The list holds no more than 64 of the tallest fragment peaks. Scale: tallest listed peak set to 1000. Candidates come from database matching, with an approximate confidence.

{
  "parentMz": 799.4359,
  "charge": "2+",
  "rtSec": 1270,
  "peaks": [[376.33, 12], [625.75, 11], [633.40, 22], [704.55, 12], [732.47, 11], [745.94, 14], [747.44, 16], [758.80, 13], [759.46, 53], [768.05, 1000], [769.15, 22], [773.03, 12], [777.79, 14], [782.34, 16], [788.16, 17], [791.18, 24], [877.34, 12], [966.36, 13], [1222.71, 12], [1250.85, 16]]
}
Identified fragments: 376.33 = y1, 633.40 = y4
Likeliest peptide: (+229.16)-M(+15.99)SSQQSAVSAK(+229.16)
Reliability: 0.85
Lower-ranked matches: something else [0.15]
Modifications: a TMT 6/10/11-plex tag on the N-terminus, oxidation on M1 and a TMT 6/10/11-plex tag on K11; Molecular formula: C60[13C]8H118N16[15N]2O23S; Calculated monoisotopic mass: 1596.8547 Da; Share of listed intensity explained: 3%; Bond coverage: 2 of 10; Precursor neutral mass: 1596.857 Da; Order taken from the database: M1-A7, V8-A10

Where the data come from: The sample comes from Homo sapiens. Sample details: run type: fraction series; strain: Jurkat; material: cells; health: T-cell acute lymphoblastic leukemia cell line; time: 4 hours; tmt channels: vehicle (DMSO) x3, ALV1 1 µM, ALV2 1 µM; fraction: 21. The proteins underwent trypsin digestion. How were the spectra acquired? On Orbitrap Fusion Lumos, using CID. The fragment scans are low resolution (about ±0.5 m/z).